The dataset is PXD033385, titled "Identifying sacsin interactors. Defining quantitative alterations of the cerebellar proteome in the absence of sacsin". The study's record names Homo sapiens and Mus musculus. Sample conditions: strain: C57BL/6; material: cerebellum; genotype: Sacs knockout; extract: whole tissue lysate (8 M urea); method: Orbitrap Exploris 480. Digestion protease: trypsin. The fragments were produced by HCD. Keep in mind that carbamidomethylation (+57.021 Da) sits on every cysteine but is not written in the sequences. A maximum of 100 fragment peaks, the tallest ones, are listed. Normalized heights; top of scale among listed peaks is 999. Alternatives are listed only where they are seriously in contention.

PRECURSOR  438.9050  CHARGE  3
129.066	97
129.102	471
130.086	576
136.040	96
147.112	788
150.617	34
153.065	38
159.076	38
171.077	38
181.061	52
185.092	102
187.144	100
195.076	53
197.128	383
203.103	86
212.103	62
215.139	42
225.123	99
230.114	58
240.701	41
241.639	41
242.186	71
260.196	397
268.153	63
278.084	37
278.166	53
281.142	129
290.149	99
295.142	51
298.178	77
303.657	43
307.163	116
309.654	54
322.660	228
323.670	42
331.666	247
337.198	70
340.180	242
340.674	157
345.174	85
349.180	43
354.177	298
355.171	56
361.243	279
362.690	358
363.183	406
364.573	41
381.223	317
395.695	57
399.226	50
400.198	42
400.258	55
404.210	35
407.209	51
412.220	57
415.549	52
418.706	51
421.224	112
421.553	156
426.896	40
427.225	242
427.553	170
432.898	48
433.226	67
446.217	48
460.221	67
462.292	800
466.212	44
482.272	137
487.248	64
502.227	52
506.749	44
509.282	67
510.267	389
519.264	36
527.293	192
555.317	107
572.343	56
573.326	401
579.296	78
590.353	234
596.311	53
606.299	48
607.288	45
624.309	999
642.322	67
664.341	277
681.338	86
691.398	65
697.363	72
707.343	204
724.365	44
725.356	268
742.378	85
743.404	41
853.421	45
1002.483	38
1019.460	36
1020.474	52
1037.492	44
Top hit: (pyro)-ELRENTQTTIK (confidence 70%)
Precursor neutral mass: 1313.693 Da
Explained peaks:
129.102 y1-H2O
130.086 y1-NH3
147.112 y1
185.092 TT-H2O internal
187.144 TI-CO internal
197.128 a2
203.103 TT internal
212.103 TQ-H2O internal
215.139 TI internal
225.123 b2
230.114 TQ internal
242.186 y2-H2O
260.196 y2
303.657 b5-H2O++
337.198 y6-H2O++
354.177 b6-H2O++
361.243 y3
363.183 b6++
381.223 b3
432.898 precursor-H2O+++
433.226 precursor-NH3+++
462.292 y4
482.272 a4
510.267 b4
572.343 y5-H2O
573.326 y5-NH3
590.353 y5
596.311 a5
606.299 b5-H2O
607.288 b5-NH3
624.309 b5
691.398 y6
697.363 a6
707.343 b6-H2O
725.356 b6
853.421 b7
1037.492 b9-H2O